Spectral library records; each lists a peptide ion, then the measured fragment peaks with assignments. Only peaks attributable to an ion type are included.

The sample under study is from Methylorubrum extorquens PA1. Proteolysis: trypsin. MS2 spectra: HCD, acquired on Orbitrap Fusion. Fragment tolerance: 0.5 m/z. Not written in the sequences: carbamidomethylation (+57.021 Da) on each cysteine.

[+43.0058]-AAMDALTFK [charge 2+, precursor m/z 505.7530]
115.12 91 b1
120.22 13 imm F
129.20 8 y1-H2O
130.18 10 y1-NH3
147.12 19 y1
186.02 64 b2
294.16 19 y2
377.28 4 y3-H2O
395.25 28 y3
413.40 12 y7^2+
432.18 9 b4
490.37 5 y4-H2O
503.18 6 b5
508.41 16 y4
579.41 51 y5
580.36 8 y5 M+1
676.39 7 y6-H2O
694.48 100 y6
695.48 15 y6 M+1
825.52 47 y7
826.48 15 y7 M+1
896.57 32 y8
ID confidence: high